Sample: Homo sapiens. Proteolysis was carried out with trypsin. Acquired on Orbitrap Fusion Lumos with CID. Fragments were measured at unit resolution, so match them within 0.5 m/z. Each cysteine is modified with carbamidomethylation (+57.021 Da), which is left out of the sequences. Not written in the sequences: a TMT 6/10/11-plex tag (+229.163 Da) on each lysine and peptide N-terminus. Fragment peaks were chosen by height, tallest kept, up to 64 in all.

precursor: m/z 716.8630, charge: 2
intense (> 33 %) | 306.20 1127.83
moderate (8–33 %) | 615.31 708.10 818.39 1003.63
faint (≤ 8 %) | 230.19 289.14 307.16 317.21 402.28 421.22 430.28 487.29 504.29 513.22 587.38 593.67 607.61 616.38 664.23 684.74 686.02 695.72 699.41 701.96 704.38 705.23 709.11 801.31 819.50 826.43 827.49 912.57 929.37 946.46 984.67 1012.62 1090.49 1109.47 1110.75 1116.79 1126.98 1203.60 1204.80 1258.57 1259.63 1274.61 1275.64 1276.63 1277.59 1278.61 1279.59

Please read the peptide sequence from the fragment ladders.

The neutral mass is 1431.711 Da for the 2+ precursor at m/z 716.8630.

Reading from the C-terminal end, the y series starts at water plus a proton (19.018):
y2 306.20: +287.18 = perhaps M + R, or T + W (order unknown)
y3 421.22: +115.02 = D
y? 818.39: +397.17 = a gap (residues unknown)
y? 1003.63: +185.24 = perhaps A + N, or G + Q (order unknown)
Subtract the last y ion from the whole peptide (MH+): 429.09 = perhaps A + E, or L/I + S, or T + V, after taking off the terminal +229.16 (order unknown)

From the N-terminus, the b series, with one proton (1.007) as its origin:
b1 317.21: +316.20 = S with the terminal +229.16
b2 430.28: +113.07 = L/I
b3 487.29: +57.01 = G
b4 615.31: +128.02 = Q
b6 826.43: +211.12 = perhaps N + P (order unknown)
b7 1012.62: +186.19 = W
b8 1127.83: +115.21 = D
b9 1258.57: +130.74 = M
Step from the final b ion to the whole peptide (MH+ - H2O): 156.14 = R

From these steps alone: SLGQ[gap 211.12]WDMR. L = Leu or Ile.

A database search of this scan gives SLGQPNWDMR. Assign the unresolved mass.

Gap 211.12 -> PN (211.096)
The peptide's calculated mass is 1431.713 Da.

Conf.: 99%
Assignments: 306.20 (y2); 421.22 (y3); 818.39 (y6); 1003.63 (y8); 317.21 (b1); 430.28 (b2); 487.29 (b3); 615.31 (b4); 826.43 (b6); 1012.62 (b7); 1127.83 (b8); 1258.57 (b9); 801.31 (y6-NH3); 1110.75 (b8-NH3); 587.38 (a4); 708.10 (precursor-H2O 2+); 616.38 (b4 isotope); 819.50 (y6 isotope); 827.49 (b6 isotope); 1259.63 (b9 isotope)